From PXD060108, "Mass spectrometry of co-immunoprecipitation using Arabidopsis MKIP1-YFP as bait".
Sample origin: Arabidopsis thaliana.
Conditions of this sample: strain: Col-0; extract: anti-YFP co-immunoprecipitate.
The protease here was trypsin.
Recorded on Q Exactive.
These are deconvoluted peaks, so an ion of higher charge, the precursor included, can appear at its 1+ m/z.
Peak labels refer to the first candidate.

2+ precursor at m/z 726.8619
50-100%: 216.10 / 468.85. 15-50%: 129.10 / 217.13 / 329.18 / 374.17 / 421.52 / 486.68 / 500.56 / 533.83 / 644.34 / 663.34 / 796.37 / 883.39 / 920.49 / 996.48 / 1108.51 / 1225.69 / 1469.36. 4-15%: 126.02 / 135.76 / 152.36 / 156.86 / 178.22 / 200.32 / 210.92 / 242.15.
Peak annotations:
129.10: y1-H2O
216.10: b2
329.18: b3
796.37: y8
883.39: y9
996.48: y10
Sequence: TNIQLSSSDVSSSK
Assignment confidence: 90%
Chemical formula: C58H101N17O26
Mass error: -0.8 ppm
Share of listed intensity explained: 38%
Cleavages seen: 5 of 13
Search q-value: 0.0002
Order not fixed by the main ion series: T1-N2, S7-K14